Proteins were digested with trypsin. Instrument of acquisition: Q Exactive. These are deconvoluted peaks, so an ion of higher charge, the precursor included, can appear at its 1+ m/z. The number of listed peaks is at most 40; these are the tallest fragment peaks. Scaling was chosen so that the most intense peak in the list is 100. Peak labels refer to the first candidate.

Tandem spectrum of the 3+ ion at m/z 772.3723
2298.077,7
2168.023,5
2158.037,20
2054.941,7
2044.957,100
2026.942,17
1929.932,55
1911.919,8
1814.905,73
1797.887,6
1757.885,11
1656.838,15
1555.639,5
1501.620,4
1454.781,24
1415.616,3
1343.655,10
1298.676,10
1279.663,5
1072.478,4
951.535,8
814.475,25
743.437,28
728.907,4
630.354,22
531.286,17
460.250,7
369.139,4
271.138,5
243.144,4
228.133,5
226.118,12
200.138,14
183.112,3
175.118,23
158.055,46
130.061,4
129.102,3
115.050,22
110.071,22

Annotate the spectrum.
H immonium 110.071, a1 130.061, b1 158.055, y1 175.118, int VAG 228.133, a2 243.144, b2 271.138, b3-NH3 369.139, y4 460.250, y5 531.286, y6 630.354, y7 743.437, y8 814.475, y9 951.535, y12 1298.676, y13 1454.781, b13 1501.620, b14-NH3 1555.639, y15 1656.838, y16 1757.885, y17-NH3 1797.887, y17 1814.905, y18-H2O 1911.919, y18 1929.932, y19-H2O 2026.942, y19 2044.957, y20 2158.037

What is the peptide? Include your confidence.
[Carbamyl]-NIDDGTSDRPYSHALVAGIDR (0.90)